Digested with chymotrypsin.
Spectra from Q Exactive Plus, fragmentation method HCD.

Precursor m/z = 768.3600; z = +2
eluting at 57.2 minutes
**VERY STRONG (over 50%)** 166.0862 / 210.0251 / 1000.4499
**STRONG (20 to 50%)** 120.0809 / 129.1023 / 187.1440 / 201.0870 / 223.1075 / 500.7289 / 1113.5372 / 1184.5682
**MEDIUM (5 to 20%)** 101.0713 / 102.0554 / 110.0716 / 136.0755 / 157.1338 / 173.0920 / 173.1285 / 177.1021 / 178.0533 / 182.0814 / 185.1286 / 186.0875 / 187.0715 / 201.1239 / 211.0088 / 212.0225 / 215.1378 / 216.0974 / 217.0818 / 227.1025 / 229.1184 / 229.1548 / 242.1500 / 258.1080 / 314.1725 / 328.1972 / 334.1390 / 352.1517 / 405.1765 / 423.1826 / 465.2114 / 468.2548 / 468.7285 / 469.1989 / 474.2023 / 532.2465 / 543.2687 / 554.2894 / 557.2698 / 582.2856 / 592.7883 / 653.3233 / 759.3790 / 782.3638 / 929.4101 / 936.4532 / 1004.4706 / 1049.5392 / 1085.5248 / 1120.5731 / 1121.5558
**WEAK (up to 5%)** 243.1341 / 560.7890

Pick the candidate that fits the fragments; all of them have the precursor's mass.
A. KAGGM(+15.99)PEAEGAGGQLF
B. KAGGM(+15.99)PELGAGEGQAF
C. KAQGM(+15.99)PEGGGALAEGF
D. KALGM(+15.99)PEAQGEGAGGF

C, namely KAQGM(+15.99)PEGGGALAEGF. Per candidate, the matched b and y ions number 1 for A, 1 for B, 15 for C and 2 for D.

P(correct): 0.99
Ion assignments:
1000.4499: b11
166.0862: y1
223.1075: y2
120.0809: imm. F
500.7289: b11 2+
201.0870: internal-AE
1113.5372: b12
1184.5682: b13
532.2465: b5
557.2698: b12 2+
258.1080: internal-AEG
468.2548: b5-CH4SO
334.1390: y3-H2O
1049.5392: b12-CH4SO
185.1286: internal-AL
1120.5731: b13-CH4SO
929.4101: b10
227.1025: internal-PE
173.0920: internal-AE-CO
465.2114: b10 2+
102.0554: imm. E
1004.4706: y11
936.4532: b11-CH4SO
314.1725: internal-LAE
352.1517: y3
592.7883: b13 2+
187.0715: internal-EG
328.1972: b3
157.1338: internal-AL-CO
423.1826: y4
186.0875: internal-QG
405.1765: y4-H2O
242.1500: internal-GAL
101.0713: imm. Q